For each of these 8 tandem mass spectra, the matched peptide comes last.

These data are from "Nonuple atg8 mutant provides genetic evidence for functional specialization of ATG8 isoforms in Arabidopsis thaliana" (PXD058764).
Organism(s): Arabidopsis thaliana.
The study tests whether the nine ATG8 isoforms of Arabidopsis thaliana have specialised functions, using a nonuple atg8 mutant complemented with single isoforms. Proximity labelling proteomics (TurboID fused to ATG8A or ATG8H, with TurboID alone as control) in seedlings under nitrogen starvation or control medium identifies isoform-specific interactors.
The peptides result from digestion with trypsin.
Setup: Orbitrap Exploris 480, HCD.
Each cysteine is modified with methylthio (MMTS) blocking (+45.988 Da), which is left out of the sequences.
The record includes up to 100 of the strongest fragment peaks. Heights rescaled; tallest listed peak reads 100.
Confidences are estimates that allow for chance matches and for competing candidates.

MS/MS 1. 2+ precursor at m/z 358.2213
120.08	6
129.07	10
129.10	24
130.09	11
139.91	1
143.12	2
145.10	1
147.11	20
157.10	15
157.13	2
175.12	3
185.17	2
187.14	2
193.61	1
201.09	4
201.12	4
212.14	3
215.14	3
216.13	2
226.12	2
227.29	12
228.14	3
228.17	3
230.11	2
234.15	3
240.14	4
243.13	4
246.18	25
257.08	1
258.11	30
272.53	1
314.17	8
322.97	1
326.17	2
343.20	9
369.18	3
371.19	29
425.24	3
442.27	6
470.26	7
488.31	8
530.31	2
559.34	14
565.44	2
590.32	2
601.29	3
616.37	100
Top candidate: VGAEIVK
Est. probability: 95%
Matched intensity: 80% | Neutral mass: 714.428 Da
Fragment annotation: y6 616.37, int(GAE) 258.11, int(GAEI) 371.19, y2 246.18, a2 129.10, y1 147.11, b2 157.10, y5 559.34, y1-NH3 130.09, int(GA) 129.07, int(AEI) 314.17, y4 488.31, b5 470.26, a5 442.27, int(AE) 201.09, int(EI) 243.13, y2-H2O 228.17, b3 228.14, int(EI-CO) 215.14

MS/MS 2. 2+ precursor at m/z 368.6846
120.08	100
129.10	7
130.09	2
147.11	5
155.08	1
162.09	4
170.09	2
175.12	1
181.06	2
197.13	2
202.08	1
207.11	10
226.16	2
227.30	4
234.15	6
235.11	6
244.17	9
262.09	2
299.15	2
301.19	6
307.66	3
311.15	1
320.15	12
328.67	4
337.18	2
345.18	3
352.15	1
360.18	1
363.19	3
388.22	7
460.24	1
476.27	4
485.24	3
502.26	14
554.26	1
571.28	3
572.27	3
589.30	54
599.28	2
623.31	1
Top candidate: FSNSGPK
Est. probability: 99%
Matched intensity: 78% | Neutral mass: 735.355 Da
Fragment annotation: immonium F 120.08, y6 589.30, y5 502.26, a2 207.11, y2 244.17, y4 388.22, y1-H2O 129.10, y3 301.19, b2 235.11, y1 147.11, y5-NH3 485.24, y6-NH3 572.27, y6-H2O 571.28, y1-NH3 130.09, y2-H2O 226.16, int(GP) 155.08, int(SN) 202.08

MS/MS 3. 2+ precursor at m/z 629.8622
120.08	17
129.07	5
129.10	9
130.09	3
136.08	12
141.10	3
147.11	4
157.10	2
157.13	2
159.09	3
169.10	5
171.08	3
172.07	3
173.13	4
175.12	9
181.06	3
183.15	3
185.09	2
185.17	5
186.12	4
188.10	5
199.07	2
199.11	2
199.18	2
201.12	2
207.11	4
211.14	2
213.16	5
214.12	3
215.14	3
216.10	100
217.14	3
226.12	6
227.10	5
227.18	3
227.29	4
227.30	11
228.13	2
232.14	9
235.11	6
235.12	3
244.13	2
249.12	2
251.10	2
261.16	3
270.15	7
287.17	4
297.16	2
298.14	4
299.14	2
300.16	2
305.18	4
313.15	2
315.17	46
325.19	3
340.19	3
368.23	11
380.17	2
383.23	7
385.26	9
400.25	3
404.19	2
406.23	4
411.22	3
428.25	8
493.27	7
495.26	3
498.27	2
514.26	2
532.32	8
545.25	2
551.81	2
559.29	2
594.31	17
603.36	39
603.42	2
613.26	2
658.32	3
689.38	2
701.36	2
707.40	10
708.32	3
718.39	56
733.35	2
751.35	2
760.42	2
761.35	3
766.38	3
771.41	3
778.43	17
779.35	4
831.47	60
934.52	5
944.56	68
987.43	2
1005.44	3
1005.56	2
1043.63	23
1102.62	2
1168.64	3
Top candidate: TNVLIDAFPIR
Est. probability: 99%
Matched intensity: 64% | Neutral mass: 1257.710 Da
Fragment annotation: b2 216.10, y8 944.56, y7 831.47, y6 718.39, b3 315.17, y5 603.36, y9 1043.63, immonium F 120.08, y3-NH3 368.23, y3 385.26, y1 175.12, b4 428.25, y4 532.32, int(VL) 213.16, a2 188.10, int(VL-CO) 185.17, int(NV-CO) 186.12, b3-NH3 298.14, a3 287.17, int(NV) 214.12, int(PI-CO) 183.15, b4-NH3 411.22, int(LI) 227.18, a4 400.25, int(LI-CO) 199.18, b2-NH3 199.07, int(PI) 211.14, y6-NH3 701.36, b3-H2O 297.16, int(IDA) 300.16

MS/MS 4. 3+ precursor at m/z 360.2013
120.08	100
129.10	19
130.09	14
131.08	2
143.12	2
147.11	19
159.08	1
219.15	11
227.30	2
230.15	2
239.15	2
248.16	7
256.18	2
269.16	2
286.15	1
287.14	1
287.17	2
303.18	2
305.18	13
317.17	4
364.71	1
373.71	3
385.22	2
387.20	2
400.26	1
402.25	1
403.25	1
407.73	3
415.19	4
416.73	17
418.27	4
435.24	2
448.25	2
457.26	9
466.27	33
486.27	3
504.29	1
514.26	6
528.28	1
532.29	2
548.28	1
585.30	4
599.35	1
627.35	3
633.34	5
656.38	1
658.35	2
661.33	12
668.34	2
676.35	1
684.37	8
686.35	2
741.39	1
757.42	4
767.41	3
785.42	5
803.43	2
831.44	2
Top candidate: FVREELGTK
Est. probability: 99%
Matched intensity: 82% | Neutral mass: 1077.582 Da
Fragment annotation: immonium F 120.08, y8++ 466.27, y1-H2O 129.10, y1 147.11, y7++ 416.73, y1-NH3 130.09, y3 305.18, b5 661.33, a2 219.15, y8-H2O++ 457.26, y2 248.16, int(VREE) 514.26, a5 633.34, y4 418.27, int(REE) 415.19, y7-H2O++ 407.73, y2-H2O 230.15, b4 532.29, b7 831.44, int(GT-CO) 131.08, int(VRE) 385.22, y3-H2O 287.17, int(VR) 256.18, int(GT) 159.08, int(RE) 286.15, a4 504.29, b3 403.25, int(REEL) 528.28, y4-H2O 400.26, y6 676.35

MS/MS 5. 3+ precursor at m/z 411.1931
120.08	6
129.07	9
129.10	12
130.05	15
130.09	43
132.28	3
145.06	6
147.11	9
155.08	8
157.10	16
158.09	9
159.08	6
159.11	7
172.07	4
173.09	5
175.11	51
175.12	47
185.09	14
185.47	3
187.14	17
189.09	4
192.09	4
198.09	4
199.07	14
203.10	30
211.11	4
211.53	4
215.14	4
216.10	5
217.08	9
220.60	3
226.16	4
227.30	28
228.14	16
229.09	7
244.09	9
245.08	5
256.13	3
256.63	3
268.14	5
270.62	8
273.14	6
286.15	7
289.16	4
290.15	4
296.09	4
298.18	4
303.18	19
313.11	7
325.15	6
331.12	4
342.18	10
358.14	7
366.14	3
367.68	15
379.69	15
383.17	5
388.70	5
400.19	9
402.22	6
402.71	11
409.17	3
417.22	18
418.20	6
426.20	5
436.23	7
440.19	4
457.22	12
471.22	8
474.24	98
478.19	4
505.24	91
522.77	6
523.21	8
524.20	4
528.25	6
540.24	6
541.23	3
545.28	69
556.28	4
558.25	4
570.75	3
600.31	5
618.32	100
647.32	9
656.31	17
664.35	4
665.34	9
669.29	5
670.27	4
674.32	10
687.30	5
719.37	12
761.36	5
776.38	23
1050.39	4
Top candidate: LNNESEAGNQR
Est. probability: 99%
Matched intensity: 35% | Neutral mass: 1230.557 Da
Fragment annotation: y4 474.24, y5 545.28, y1 175.12, y2 303.18, y3 417.22, y6-H2O 656.31, b2 228.14, y4-NH3 457.22, y6 674.32, b3 342.18, y1-NH3 158.09, y3-NH3 400.19, b4 471.22, y2-NH3 286.15, int(NES-H2O) 313.11, int(NNE) 358.14, b5-H2O 540.24, y5++ 273.14, b3-NH3 325.15, y5-NH3 528.25, b6 687.30, b6-H2O 669.29, y7 761.36, b5 558.25, b2-NH3 211.11, b6-NH3 670.27, int(NES) 331.12, b5-NH3 541.23

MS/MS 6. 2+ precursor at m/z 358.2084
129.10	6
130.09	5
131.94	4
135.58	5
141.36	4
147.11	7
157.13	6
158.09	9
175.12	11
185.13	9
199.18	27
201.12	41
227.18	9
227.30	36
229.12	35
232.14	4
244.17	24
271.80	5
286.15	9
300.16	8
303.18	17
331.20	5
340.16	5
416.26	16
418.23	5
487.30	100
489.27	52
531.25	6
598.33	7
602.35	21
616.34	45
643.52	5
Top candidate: VEAIAGR
Est. probability: 99%
Matched intensity: 58% | Neutral mass: 714.402 Da
Fragment annotation: y5 487.30, y6 616.34, a2 201.12, b2 229.12, y3 303.18, y4 416.26, y1 175.12, int(AI) 185.13, y3-NH3 286.15, y1-NH3 158.09, b3 300.16, y6-H2O 598.33, int(AI-CO) 157.13, y2 232.14

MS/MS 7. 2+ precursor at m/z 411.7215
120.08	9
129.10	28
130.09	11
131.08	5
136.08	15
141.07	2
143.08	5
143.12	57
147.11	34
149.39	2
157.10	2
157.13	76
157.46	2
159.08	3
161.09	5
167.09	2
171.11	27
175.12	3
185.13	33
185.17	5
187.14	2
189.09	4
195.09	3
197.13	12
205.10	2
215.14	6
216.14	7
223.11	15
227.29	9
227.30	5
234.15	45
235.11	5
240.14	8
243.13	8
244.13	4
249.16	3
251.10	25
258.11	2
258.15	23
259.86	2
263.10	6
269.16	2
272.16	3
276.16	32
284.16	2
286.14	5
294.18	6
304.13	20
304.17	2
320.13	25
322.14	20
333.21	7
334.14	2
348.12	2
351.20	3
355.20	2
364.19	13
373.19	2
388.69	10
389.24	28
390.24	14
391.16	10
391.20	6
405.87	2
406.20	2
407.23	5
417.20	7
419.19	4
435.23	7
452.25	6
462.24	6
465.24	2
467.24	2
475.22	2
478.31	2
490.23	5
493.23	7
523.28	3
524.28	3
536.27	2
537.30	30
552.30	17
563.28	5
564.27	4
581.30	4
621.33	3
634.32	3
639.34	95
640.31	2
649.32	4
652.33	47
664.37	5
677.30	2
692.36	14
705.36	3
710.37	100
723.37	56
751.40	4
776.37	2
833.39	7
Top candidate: VADFGVSK
Est. probability: 99%
Matched intensity: 39% | Neutral mass: 821.428 Da
Fragment annotation: a2 143.12, y7 723.37, y6 652.33, y2 234.15, y1 147.11, y5 537.30, y1-H2O 129.10, b2 171.11, int(DFG) 320.13, a3 258.15, y4 390.24, y1-NH3 130.09, int(ADFG) 391.16, immonium F 120.08, y2-H2O 216.14, y3 333.21, a5 462.24, int(FGVS) 391.20, b3 286.14, b5 490.23, int(DFGV) 419.19, int(GVS) 244.13, y6-H2O 634.32, y7-H2O 705.36, int(FGV) 304.17, int(ADF) 334.14, y5++ 269.16

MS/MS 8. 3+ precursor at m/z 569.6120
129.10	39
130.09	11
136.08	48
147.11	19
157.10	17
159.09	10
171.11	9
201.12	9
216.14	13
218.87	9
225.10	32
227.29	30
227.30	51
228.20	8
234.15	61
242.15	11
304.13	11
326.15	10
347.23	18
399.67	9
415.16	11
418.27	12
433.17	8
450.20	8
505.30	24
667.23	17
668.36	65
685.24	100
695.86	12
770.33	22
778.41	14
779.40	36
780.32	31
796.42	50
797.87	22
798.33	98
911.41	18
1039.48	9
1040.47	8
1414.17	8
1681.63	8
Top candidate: SHTDEDLLQYSALSK
Est. probability: 99%
Matched intensity: 78% | Neutral mass: 1705.814 Da
Fragment annotation: b6 685.24, b7 798.33, y6 668.36, y2 234.15, y7 796.42, immonium Y 136.08, y1-H2O 129.10, y7-NH3 779.40, b2 225.10, b7-H2O 780.32, y5 505.30, a7 770.33, y1 147.11, b8 911.41, y3 347.23, b6-H2O 667.23, y7-H2O 778.41, y2-H2O 216.14, y4 418.27, y1-NH3 130.09, int(LQ) 242.15, b3 326.15, b7++ 399.67, y4-NH3++ 201.12, b9 1039.48, int(QYSA) 450.20